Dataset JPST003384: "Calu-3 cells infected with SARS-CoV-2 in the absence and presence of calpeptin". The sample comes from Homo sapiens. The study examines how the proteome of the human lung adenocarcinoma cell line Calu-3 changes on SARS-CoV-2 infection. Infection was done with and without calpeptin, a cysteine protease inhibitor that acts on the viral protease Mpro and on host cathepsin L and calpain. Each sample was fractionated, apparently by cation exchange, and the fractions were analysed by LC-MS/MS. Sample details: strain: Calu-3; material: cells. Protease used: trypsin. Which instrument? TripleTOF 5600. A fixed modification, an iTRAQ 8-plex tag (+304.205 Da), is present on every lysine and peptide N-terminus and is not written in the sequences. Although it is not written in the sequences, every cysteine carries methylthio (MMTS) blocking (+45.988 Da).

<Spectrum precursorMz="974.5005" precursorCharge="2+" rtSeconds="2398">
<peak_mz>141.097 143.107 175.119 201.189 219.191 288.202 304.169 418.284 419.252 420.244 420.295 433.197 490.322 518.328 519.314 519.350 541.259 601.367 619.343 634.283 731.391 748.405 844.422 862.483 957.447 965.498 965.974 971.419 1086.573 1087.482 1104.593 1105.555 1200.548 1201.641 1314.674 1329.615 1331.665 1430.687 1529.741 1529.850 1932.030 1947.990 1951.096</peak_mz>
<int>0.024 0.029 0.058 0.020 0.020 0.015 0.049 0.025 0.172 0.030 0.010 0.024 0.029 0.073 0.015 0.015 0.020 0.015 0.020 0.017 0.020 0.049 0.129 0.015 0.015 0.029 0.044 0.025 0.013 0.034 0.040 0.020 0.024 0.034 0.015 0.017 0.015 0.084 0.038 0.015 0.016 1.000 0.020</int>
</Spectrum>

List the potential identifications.
NVTELNEPLSNEER
Estimated confidence: secure, 99%

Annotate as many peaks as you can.
175.119 -> y1 | 419.252 -> b1 | 433.197 -> y3 | 490.322 -> a2 | 518.328 -> b2 | 541.259 -> int(PLSNE) | 601.367 -> b3-H2O | 634.283 -> y5 | 731.391 -> b4-NH3 | 748.405 -> b4 | 844.422 -> y7 | 965.498 -> parent-H2O²⁺ | 965.974 -> parent-NH3²⁺ | 1086.573 -> b7-H2O | 1087.482 -> y9 | 1104.593 -> b7 | 1201.641 -> b8 | 1329.615 -> y11 | 1430.687 -> y12 | 1529.741 -> y13 | 1947.990 -> parent

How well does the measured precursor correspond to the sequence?
Taking 974.4999 as the calculated m/z, the error equals +0.6 ppm.